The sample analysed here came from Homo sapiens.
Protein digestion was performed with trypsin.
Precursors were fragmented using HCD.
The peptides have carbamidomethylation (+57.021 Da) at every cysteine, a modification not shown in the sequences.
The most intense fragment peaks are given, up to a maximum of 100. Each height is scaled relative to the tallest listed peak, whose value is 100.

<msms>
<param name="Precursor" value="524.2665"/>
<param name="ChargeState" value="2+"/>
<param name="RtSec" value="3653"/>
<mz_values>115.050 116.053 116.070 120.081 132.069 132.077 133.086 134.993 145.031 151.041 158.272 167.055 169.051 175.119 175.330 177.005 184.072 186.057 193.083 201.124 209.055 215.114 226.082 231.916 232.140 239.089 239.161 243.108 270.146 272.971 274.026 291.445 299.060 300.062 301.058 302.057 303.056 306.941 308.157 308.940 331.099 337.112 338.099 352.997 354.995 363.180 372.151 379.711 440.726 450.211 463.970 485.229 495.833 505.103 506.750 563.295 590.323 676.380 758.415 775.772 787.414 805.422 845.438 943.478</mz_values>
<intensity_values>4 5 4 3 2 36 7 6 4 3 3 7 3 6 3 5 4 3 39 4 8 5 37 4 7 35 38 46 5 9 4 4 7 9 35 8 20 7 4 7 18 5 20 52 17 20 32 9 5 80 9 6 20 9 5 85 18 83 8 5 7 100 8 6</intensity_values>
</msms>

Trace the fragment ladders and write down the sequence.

The neutral mass of the precursor (m/z 524.2665, 2+) is 1046.518 Da.

y series, C-terminal end first, starting from the mass of water plus a proton (19.018):
y1 175.119: +156.101 = R
y2 232.140: +57.021 = G
y3 363.180: +131.040 = M
y4 450.211: +87.031 = S
y5 563.295: +113.084 = L/I
y6 676.380: +113.085 = L/I
y7 805.422: +129.042 = E
Remainder from the last y ion to MH+: 242.10 = a gap, perhaps N + Q

b series | from N-terminus | start H+ (1.007):
b2 243.108: +242.101 = a gap, perhaps N + Q
b3 372.151: +129.043 = E
b4 485.229: +113.078 = L/I

Sequence with mass gaps: [gap 242.101]ELLSMGR. Any L could be I.

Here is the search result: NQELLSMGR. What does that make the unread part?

Gap 242.101 -> NQ (242.102)
Total: 1046.518 Da calculated, 1046.518 Da from the precursor.

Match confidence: 0.99
Assigned peaks:
y(1) 175.119
y(2) 232.140
y(3) 363.180
y(4) 450.211
y(5) 563.295
y(6) 676.380
y(7) 805.422
b(2) 243.108
b(3) 372.151
b(4) 485.229
y(7)-H2O 787.414
b(2)-NH3 226.082
a(2) 215.114
internal-LS 201.124